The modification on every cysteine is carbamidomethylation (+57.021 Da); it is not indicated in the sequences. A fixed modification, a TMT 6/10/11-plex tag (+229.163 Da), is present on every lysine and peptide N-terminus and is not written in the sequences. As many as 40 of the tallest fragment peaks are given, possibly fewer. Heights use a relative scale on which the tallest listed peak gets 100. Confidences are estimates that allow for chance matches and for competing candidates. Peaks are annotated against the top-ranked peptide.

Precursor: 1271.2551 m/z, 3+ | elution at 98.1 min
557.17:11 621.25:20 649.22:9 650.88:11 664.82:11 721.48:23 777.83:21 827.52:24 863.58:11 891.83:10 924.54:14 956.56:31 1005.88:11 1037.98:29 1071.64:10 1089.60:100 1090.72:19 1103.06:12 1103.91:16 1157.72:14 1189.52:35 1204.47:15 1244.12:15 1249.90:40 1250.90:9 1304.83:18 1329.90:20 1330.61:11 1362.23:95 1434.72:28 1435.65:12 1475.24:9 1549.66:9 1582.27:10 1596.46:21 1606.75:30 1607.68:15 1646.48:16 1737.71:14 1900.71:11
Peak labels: 649.22 is y_5+; 863.58 is y_7+ +TL; 1089.60 is y_9+ +PE; 1204.47 is y_10+ +D; 1549.66 is y_13+ +DTE; 1606.75 is y_14+ +G; 1737.71 is y_15+ +M; 1900.71 is y_16+ +Y; 1596.46 is y_27++; 621.25 is b_3+ +M(ox)ML; 664.82 is b_9++; 721.48 is b_10++ +L; 777.83 is b_11++ +L; 827.52 is b_12++ +V; 891.83 is b_13++ +E; 956.56 is b_14++ +E; 1037.98 is b_15++ +Y; 1103.91 is b_16++ +M; 1189.52 is b_18++ +GD; 1304.83 is b_20++ +TE; 1362.23 is b_21++ +D; 1475.24 is b_23++ +PE; 1582.27 is b_25++ +TL; 1646.48 is b_26++ +Q; 1434.72 is y_12+ or y_24++; 1090.72 is y_9+ 13C; 1607.68 is y_14+ 13C
Ranking:
1. M(ox)MLPPECSHLLVEEYMGDTEDPETLQAQFR: 55%
2. MM(ox)LPPECSHLLVEEYMGDTEDPETLQAQFR: 45%
Positional isomers that this scan does not fully resolve.
Species: Mus musculus
Observed mass: 3810.743 Da

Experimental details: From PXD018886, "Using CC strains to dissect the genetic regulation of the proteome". Sample organism: Mus musculus. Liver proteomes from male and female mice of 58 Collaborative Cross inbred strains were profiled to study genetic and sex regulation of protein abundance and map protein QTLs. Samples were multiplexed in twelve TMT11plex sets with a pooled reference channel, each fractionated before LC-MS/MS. Liver lysed in urea/EPPS, reduced, alkylated, Lys-C/trypsin digested, TMT11plex labelled with pooled reference channel, basic pH reversed-phase fractionation (12 of 24 fractions), nanoLC on Accucore C18, Orbitrap Fusion Lumos SPS-MS3. Experimental condition: material: liver; strain: Collaborative Cross inbred strains (mixed); mixed: 10 Collaborative Cross mice of both sexes plus pooled reference channel. Peptides were generated by digestion with trypsin. Data were collected with CID fragmentation on Orbitrap Fusion Lumos. Expect fragment mass errors of up to 0.5 m/z.